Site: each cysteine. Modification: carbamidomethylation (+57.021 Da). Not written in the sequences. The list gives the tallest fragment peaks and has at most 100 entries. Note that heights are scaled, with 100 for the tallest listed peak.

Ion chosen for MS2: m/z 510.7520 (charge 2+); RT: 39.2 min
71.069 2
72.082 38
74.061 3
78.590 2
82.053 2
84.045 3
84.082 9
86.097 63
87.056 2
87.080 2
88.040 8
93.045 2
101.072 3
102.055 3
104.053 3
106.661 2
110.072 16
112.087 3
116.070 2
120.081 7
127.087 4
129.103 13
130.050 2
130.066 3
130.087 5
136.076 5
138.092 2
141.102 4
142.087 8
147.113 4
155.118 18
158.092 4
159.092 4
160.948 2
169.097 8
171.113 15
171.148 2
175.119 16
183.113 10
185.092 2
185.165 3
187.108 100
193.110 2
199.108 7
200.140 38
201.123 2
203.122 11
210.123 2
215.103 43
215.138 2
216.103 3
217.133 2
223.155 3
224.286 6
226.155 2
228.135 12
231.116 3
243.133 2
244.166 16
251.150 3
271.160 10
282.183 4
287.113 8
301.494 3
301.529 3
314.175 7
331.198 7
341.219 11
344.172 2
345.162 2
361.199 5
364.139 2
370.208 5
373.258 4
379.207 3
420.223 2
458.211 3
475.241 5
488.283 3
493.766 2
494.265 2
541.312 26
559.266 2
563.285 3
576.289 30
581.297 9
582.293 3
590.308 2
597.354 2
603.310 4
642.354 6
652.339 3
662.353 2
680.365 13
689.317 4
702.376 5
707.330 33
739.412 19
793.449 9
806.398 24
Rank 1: DVVMTNWR
Confidence: almost certain
Lower-ranked matches: none
Mods: none
Formula: C44H69N13O13S
Theoretical neutral mass: 1019.4859 Da
Precursor mass error: +3.5 ppm
Intensity explained: 40%
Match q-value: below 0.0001
Protein: Vitamin B12-dependent ribonucleotide reductase (OGH68_27705, A0ABY6ICZ3)
Protein positions: 46-53
Protein's organism: Streptomyces peucetius
Order not shown by the fragments: D1-V2
Fragment matches: immonium V = 72.082, immonium T = 74.061, immonium N = 87.056, a1 = 88.040, immonium M = 104.053, immonium R-NH3 = 112.087, y1-NH3 = 158.092, immonium W = 159.092, y1 = 175.119, a2 = 187.108, b2 = 215.103, b3 = 314.175, y2-NH3 = 344.172, y5-H2O 2+ = 345.162, y2 = 361.199, y3-NH3 = 458.211, y3 = 475.241, y4-NH3 = 559.266, y4 = 576.289, y5-H2O = 689.317, y5 = 707.330, y6 = 806.398
Likely interfering peptide: NLLVSYSPK [z=2] - y1 = 147.113, b2 = 228.135, y2 = 244.166, y3 = 331.198, b3 = 341.219, y4 = 494.265, y5 = 581.297, y6 = 680.365, y7 = 793.449

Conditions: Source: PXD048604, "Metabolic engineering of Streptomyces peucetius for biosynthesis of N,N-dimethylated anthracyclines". The sample material stems from Streptomyces peucetius subsp. caesius. Peptides were produced with trypsin as the protease. Data were collected with HCD fragmentation on Q Exactive HF.